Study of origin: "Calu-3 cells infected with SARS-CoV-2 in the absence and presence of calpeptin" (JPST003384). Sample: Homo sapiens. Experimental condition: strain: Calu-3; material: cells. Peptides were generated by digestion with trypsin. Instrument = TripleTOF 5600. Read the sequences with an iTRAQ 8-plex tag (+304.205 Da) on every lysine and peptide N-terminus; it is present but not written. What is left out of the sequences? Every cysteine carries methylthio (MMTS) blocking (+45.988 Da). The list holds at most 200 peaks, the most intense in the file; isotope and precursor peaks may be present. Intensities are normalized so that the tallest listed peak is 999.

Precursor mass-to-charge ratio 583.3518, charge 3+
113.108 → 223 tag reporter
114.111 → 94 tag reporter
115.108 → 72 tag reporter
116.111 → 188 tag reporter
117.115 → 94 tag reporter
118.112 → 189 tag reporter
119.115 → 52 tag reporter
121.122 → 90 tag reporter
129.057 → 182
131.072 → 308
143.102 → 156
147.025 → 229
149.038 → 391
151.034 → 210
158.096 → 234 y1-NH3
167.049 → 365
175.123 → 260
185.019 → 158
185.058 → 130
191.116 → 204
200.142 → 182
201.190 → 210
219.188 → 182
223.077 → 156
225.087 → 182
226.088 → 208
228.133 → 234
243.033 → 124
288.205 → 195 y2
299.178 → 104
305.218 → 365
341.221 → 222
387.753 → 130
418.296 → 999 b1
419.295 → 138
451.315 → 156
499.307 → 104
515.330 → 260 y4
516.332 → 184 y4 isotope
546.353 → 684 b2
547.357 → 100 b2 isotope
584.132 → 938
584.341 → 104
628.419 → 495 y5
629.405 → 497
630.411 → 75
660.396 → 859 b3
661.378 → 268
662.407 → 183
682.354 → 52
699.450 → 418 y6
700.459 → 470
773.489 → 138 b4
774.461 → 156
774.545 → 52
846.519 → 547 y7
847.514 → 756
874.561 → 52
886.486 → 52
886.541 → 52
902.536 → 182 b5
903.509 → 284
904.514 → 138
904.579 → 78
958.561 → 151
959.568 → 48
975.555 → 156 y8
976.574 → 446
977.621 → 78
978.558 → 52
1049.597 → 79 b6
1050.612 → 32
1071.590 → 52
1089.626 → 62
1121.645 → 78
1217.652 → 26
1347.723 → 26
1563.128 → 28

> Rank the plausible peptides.
LQNLEFALNLLR
P(correct): 99%
Other possibilities: nothing close

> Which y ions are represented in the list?
y2, y4, y5, y6, y7 and y8.